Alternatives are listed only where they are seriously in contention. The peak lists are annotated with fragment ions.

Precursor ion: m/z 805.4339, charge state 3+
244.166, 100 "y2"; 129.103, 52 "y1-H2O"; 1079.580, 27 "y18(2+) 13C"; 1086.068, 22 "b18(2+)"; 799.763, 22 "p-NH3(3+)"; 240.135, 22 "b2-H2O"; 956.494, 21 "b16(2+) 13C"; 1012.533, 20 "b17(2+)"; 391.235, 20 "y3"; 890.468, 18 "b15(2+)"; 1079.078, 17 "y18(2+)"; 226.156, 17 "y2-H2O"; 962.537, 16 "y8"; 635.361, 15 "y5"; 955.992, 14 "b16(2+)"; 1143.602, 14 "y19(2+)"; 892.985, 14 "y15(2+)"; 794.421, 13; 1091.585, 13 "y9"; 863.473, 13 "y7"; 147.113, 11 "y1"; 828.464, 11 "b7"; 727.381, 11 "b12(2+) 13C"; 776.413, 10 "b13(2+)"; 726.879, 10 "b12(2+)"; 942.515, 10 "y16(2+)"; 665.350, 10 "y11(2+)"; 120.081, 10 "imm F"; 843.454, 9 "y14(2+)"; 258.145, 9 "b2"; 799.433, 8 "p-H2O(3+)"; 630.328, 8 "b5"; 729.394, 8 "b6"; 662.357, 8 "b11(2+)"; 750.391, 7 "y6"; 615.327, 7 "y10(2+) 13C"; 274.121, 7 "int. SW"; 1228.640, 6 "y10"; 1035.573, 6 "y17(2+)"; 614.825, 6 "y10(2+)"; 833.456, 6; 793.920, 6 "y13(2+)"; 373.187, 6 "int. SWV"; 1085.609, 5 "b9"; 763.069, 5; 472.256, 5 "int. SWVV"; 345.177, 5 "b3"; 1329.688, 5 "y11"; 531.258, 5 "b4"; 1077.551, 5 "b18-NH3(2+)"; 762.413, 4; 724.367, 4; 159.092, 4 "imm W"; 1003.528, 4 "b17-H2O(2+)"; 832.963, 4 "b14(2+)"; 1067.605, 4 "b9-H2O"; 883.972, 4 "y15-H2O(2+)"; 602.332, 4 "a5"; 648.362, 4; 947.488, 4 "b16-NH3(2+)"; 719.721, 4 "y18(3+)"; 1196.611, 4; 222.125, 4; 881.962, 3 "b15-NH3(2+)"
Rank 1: KESWVVVKETHEVLDMLFPK (firm)
Mods: none; Chemical formula: C112H176N26O31S; Calculated mass: 2413.2716 Da; Precursor mass error: +3.4 ppm; Protein match: RUS family member 1 (RUSF1, Q96GQ5); Protein positions: 414-433; Precursor neutral mass: 2413.280 Da

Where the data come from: The biological material was derived from Homo sapiens. Proteins were subjected to digestion with trypsin. Fragmentation method: HCD.